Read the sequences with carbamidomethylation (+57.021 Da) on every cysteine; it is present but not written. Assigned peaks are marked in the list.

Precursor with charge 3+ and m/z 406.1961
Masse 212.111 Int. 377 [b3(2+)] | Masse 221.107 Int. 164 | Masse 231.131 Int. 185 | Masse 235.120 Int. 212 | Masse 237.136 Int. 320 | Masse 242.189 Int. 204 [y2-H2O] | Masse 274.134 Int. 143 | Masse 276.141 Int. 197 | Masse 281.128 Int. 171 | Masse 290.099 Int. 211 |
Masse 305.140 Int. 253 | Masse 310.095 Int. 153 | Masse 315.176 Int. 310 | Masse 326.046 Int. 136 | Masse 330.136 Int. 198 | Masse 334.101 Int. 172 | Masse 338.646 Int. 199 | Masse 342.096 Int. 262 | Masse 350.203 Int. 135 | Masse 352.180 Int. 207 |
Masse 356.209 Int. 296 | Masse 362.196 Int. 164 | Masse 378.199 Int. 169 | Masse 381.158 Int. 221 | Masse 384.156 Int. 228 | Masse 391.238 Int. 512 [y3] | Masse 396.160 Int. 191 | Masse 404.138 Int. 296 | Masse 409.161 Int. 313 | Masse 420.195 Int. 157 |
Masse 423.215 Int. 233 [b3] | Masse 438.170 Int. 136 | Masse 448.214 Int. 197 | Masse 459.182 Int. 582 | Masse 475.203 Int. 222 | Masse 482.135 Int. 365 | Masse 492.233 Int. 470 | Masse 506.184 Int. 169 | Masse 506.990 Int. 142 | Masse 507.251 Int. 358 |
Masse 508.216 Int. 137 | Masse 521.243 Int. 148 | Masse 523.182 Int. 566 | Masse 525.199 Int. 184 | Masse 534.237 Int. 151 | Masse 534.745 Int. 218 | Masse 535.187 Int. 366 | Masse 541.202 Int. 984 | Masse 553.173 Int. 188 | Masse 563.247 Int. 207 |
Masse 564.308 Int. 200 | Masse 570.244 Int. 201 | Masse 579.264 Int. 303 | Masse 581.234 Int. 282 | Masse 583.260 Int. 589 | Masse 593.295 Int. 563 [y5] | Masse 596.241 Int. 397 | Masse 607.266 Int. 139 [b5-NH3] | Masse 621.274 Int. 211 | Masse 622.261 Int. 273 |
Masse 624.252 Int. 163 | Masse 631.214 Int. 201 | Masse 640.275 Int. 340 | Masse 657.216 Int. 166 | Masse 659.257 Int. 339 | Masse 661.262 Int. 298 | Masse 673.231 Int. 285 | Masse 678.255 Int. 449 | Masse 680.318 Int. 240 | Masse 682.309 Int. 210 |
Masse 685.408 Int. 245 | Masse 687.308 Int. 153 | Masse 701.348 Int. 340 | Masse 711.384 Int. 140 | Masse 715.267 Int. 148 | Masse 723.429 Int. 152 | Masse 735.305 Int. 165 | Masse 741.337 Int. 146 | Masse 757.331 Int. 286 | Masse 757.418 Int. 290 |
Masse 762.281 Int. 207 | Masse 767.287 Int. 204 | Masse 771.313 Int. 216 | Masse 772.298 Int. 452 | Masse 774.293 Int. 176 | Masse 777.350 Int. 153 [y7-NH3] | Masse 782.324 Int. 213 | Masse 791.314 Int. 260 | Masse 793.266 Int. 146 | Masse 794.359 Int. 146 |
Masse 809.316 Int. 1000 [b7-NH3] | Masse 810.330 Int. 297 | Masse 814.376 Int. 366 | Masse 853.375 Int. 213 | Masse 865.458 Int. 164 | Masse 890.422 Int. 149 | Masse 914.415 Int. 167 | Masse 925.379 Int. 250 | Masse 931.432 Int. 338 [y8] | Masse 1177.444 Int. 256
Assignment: WVHNSSDMIK
ID confidence: probable
Mods: none
Elemental formula: C53H81N15O16S
Share of listed intensity explained: 14%
Backbone bonds with an ion: 4 of 9

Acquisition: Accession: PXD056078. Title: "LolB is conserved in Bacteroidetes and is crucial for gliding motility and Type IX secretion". The sample under study is from Flavobacterium johnsoniae. The sample was digested using trypsin. Analysis was carried out on timsTOF Pro.